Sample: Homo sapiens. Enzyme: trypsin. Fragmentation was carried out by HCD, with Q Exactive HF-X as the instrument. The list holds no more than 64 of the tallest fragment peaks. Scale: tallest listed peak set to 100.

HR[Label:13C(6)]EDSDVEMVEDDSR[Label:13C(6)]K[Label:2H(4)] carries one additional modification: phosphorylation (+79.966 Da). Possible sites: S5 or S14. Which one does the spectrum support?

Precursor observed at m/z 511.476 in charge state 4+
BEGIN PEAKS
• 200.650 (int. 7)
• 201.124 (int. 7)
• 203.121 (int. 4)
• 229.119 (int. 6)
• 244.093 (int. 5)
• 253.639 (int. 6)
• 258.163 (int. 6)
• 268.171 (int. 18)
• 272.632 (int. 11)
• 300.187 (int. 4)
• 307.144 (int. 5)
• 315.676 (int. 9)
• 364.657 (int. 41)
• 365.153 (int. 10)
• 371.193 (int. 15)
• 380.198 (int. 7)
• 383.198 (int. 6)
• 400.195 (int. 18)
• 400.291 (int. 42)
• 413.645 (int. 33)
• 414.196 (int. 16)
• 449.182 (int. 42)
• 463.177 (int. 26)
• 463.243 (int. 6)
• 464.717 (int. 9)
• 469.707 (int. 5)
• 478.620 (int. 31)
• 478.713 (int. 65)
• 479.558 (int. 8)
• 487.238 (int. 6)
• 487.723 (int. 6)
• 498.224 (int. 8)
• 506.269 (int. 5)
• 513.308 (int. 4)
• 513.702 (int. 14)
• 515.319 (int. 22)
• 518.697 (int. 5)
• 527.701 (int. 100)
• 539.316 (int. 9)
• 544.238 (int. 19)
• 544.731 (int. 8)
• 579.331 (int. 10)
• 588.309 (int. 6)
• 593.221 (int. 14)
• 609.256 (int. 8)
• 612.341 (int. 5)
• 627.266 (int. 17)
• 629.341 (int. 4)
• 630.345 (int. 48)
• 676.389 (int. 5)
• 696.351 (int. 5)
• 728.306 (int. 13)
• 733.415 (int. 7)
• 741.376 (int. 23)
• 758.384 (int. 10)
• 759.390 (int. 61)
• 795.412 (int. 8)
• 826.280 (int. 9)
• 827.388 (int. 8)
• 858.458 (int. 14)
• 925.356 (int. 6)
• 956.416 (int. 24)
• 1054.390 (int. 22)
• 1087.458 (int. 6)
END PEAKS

Site = S5; peptide = HR[Label:13C(6)]EDS[Phospho]DVEMVEDDSR[Label:13C(6)]K[Label:2H(4)]. b(8) 2+ at 527.701, y(5) at 630.345 and y(6) at 759.390: consistent with S5, not with S14.

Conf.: confident
What each peak is: 527.701 b(8) 2+; 478.713 b(8)-H3PO4 2+; 759.390 y(6); 630.345 y(5); 400.291 y(3); 364.657 b(6)-H3PO4 2+; 413.645 b(6) 2+; 463.177 b(7) 2+; 956.416 b(8)-H3PO4; 741.376 y(6)-H2O; 515.319 y(4); 1054.390 b(8); 544.238 b(9)-H3PO4 2+; 371.193 y(6)-H2O 2+; 858.458 y(7); 593.221 b(9) 2+; 728.306 b(6)-H3PO4; 272.632 b(4) 2+; 315.676 y(5) 2+; 826.280 b(6); 201.124 int(VE-CO); 380.198 y(6) 2+; 200.650 y(3) 2+; 925.356 b(7); 229.119 int(VE); 1087.458 b(9)-H3PO4; 258.163 y(4) 2+; 307.144 b(5)-H3PO4 2+; 612.341 y(5)-H2O; 518.697 b(8)-H2O 2+; 300.187 b(2)